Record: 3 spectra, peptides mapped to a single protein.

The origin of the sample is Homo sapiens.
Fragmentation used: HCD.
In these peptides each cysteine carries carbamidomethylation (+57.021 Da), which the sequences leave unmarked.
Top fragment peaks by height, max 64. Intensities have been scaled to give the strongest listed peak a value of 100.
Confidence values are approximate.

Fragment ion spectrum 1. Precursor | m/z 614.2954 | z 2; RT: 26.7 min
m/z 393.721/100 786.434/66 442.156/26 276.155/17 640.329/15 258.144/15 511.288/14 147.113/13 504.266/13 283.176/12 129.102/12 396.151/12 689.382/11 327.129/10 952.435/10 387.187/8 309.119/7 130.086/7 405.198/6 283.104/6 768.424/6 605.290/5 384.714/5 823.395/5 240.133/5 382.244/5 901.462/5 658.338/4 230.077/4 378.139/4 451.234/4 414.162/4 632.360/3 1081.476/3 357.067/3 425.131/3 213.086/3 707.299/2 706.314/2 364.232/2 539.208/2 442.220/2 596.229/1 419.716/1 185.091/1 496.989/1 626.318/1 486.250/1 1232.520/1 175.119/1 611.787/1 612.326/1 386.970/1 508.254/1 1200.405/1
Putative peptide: [Gln->pyro-Glu]-QTNDPGKVEEK
Reliability: firm, 99%
Assignments: y1-H2O+ (129.102), y1-NH3+ (130.086), y1+ (147.113), a2+ (185.091), b2+ (213.086), ND internal (230.077), y2-H2O+ (258.144), y2+ (276.155), PGK internal (283.176), b3-H2O+ (309.119), b3+ (327.129), PGKV internal (382.244), y7-H2O++ (384.714), y3-H2O+ (387.187), y7++ (393.721), y3+ (405.198), a4+ (414.162), b4-NH3+ (425.131), b4+ (442.156), y8++ (451.234), y4-H2O+ (486.250), y4+ (504.266), y9++ (508.254), PGKVE internal (511.288), b5+ (539.208), b6+ (596.229), precursor-H2O++ (605.290), y5+ (632.360), PGKVEE internal (640.329), y6+ (689.382), b7-H2O+ (706.314), b7-NH3+ (707.299), y7-H2O+ (768.424), y7+ (786.434), b8+ (823.395), y8+ (901.462), b9+ (952.435), b10+ (1081.476)

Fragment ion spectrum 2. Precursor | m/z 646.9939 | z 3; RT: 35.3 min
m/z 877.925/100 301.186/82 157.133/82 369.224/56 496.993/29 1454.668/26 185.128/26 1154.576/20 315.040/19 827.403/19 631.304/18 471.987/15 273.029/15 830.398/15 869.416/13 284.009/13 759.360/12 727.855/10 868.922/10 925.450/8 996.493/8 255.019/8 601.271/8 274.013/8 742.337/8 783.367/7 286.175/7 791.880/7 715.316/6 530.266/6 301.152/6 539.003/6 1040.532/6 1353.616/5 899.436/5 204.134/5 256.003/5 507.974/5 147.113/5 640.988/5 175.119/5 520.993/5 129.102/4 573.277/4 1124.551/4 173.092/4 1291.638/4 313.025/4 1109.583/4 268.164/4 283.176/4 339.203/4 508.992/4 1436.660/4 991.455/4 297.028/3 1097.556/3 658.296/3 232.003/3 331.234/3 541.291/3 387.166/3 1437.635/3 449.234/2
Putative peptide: AITAQYHGGPLAQTNDPGK
Reliability: firm, 99%
Assignments: y1-H2O+ (129.102), y1+ (147.113), a2+ (157.133), TA internal (173.092), b2+ (185.128), y2+ (204.134), b3-H2O+ (268.164), y3-H2O+ (283.176), b3+ (286.175), TAQ internal (301.152), y3+ (301.186), b4-H2O+ (339.203), y6+ (631.304), precursor-H2O+++ (640.988), y14++ (727.855), y7-NH3+ (742.337), y7+ (759.360), y15-NH3++ (783.367), y15++ (791.880), y16++ (827.403), y8+ (830.398), y17-H2O++ (868.922), y17-NH3++ (869.416), y17++ (877.925), b9+ (899.436), b10+ (996.493), y10+ (1040.532), y11+ (1097.556), b11+ (1109.583), y12+ (1154.576), y13+ (1291.638)

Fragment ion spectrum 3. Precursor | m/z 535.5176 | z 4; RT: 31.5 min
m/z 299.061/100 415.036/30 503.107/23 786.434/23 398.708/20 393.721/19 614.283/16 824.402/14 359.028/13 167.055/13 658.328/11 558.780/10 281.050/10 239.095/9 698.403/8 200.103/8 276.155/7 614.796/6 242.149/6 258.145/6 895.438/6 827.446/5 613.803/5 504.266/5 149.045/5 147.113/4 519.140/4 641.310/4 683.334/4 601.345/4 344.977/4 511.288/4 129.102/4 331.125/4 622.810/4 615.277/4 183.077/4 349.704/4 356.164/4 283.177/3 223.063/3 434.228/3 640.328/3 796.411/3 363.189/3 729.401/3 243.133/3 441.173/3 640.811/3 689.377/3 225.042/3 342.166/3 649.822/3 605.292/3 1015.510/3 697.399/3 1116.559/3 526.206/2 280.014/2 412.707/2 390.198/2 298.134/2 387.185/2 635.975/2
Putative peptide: AQYHGGPLAQTNDPGKVEEK
Reliability: firm, 99%
Assignments: y1-H2O+ (129.102), y1+ (147.113), b2-NH3+ (183.077), b2+ (200.103), y2-H2O+ (258.145), y2+ (276.155), PGK internal (283.177), TND internal (331.125), b7++ (356.164), y3-H2O+ (387.185), y7++ (393.721), b8++ (412.707), y4+ (504.266), PLAQT internal (511.288), y10++ (558.780), y11-H2O++ (613.803), y11++ (622.810), PGKVEE internal (640.328), y12++ (658.328), y6+ (689.377), y7+ (786.434), a8+ (796.411), b8+ (824.402), b9+ (895.438), y9+ (1015.510), y10+ (1116.559)

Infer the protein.
Leucine-rich repeat and transmembrane domain-containing protein 1 (LRTM1, Q9HBL6).

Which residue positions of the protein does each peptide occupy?
AITAQYHGGPLAQTNDPGK (315-333), AQYHGGPLAQTNDPGKVEEK (318-337), QTNDPGKVEEK (327-337).

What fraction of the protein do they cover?
They cover 7% of the protein, 23 of its 345 residues.